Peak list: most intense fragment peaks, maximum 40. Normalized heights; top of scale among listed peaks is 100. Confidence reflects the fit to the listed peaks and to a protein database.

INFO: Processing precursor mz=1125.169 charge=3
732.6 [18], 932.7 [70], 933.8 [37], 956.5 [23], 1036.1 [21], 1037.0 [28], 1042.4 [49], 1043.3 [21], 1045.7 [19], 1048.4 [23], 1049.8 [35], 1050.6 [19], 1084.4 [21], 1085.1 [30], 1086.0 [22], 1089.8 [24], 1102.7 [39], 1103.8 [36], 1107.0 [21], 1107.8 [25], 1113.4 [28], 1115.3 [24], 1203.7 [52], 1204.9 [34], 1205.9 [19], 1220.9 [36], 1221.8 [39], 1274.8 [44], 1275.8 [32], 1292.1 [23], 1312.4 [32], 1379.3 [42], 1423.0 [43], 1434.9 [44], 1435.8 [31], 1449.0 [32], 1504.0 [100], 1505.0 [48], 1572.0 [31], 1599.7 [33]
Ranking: {"M(+15.99)VQEQC(+57.02)C(+71.04)HSQLEELHC(+57.02)ATGISLANEQDR": "35%"}
Observed mass: 3372.485 Da
Explained peaks:
y6	732.6
y8	932.7
y8 M+1	933.8
y9	1045.7
b16++	1050.6
y10	1102.7
y11	1203.7
b20++	1221.8
y12	1274.8
y12 M+1	1275.8
y22++	1292.1
y13	1434.9
y14	1572.0

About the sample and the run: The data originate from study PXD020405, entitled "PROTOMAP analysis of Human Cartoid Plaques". The origin of the sample is Homo sapiens. The sample: material: carotid atherosclerotic plaque tissue; clinical group: carotid atherosclerosis; method: SDS-PAGE in-gel tryptic digest, label-free LC-MS/MS; fraction: gel band 5. The protein sample was treated with trypsin for digestion. Fragmentation by CID. Fragment tolerance: 0.5 m/z.